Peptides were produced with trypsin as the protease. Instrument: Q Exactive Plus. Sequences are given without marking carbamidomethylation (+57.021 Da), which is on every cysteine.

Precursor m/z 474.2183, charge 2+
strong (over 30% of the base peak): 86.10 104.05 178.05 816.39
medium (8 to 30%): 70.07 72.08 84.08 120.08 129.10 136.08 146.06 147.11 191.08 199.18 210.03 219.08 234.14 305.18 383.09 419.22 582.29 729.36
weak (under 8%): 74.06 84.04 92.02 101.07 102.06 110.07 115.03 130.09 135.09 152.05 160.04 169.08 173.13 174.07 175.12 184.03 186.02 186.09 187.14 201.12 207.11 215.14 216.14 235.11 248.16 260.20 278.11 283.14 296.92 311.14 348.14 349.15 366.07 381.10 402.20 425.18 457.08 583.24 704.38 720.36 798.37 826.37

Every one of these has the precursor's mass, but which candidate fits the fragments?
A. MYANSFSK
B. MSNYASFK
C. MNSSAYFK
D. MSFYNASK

D = MSFYNASK.

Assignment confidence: high
Fragment ions:
ion	m/z
Imm-K-NH3	84.08
Imm-M	104.05
Imm-F	120.08
y1-H2O	129.10
y1-NH3	130.09
Imm-Y	136.08
y1	147.11
int NA	186.09
a2	191.08
int SF-CO	207.11
y2-H2O	216.14
b2	219.08
y2	234.14
int SF	235.11
int YN	278.11
int FY-CO	283.14
y3	305.18
int FY	311.14
b3-H2O	348.14
int YNA	349.15
y4-NH3	402.20
y4	419.22
int FYN	425.18
y5	582.29
y6	729.36
y7-H2O	798.37
y7	816.39